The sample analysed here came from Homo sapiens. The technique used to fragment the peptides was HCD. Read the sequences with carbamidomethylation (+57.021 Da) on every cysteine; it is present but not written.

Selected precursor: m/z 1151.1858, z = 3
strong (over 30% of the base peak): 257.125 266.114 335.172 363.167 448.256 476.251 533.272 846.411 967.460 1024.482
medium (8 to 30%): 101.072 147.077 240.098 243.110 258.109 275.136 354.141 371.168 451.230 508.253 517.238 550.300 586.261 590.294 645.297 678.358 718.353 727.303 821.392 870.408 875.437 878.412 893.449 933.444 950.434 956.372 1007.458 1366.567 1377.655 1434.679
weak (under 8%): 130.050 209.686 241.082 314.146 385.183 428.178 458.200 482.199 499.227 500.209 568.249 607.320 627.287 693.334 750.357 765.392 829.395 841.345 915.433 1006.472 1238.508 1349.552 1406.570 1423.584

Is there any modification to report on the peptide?
Yes, the peptide has cyclisation to pyroglutamate on the N-terminus.

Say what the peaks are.
147.077 is y1+ | 275.136 is y2+ | 517.238 is y5+ | 645.297 is y6+ | 870.408 is y8+ | 967.460 is y9+ | 1024.482 is y10+ | 1377.655 is y13+ | 1434.679 is y14+ | 266.114 is b3+ | 363.167 is b4+ | 476.251 is b5+ | 533.272 is b6+ | 590.294 is b7+ | 718.353 is b8+ | 846.411 is b9+ | 933.444 is b10+ | 130.050 is y1-NH3+ | 257.125 is y2-H2O+ | 258.109 is y2-NH3+ | 385.183 is y3-H2O+ | 500.209 is y5-NH3+ | 950.434 is y9-NH3+ | 1007.458 is y10-NH3+ | 915.433 is b10-H2O+ | 335.172 is a4+ | 448.256 is a5+ | 243.110 is NQ internal | 314.146 is GQQ internal | 371.168 is GGQQ internal | 428.178 is PSAGD internal | 451.230 is PPQQ internal | 508.253 is PQQGP internal | 550.300 is PPLGGQ internal | 101.072 is Q immonium

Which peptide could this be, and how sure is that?
(pyro)-QGPPLGGQQSQPSAGDGNQDDGPQQGPPQQGGQQQ
P(correct): 0.90

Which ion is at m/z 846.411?
The peak at m/z 846.411 is b9+: the first 9 residues (QGPPLGGQQ), charge 1+.

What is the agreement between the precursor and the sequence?
The calculated m/z is 1151.1758, so the error is +8.7 ppm.